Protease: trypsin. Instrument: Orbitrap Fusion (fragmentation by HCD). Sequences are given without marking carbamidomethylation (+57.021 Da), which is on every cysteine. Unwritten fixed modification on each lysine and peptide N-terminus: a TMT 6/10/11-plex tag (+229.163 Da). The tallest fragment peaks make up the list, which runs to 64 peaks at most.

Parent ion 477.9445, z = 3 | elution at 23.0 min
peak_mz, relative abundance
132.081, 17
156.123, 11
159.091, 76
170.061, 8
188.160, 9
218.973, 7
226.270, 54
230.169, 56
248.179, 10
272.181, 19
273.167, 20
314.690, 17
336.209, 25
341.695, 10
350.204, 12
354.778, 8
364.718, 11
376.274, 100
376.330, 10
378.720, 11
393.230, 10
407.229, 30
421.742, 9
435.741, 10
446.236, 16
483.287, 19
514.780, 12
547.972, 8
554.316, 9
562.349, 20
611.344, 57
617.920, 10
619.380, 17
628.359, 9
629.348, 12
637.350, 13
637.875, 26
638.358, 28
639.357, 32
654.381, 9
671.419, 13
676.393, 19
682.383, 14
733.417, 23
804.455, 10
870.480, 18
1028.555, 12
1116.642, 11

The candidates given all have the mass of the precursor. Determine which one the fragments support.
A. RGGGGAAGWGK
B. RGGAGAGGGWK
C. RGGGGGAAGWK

B - RGGAGAGGGWK. Matched b and y ions: 5 for A, 12 for B and 6 for C.

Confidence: 0.99
Fragment ions: 159.091 W immonium, 230.169 cleaved tag, 273.167 y2-NH3²⁺, 314.690 b5²⁺, 341.695 b6-NH3²⁺, 350.204 b6²⁺, 376.274 y1, 378.720 b7²⁺, 407.229 b8²⁺, 435.741 b9²⁺, 483.287 b3-NH3, 554.316 b4-NH3, 562.349 y2, 611.344 b5-NH3, 619.380 y3, 676.393 y4, 682.383 b6-NH3, 733.417 y5, 804.455 y6, 870.480 b9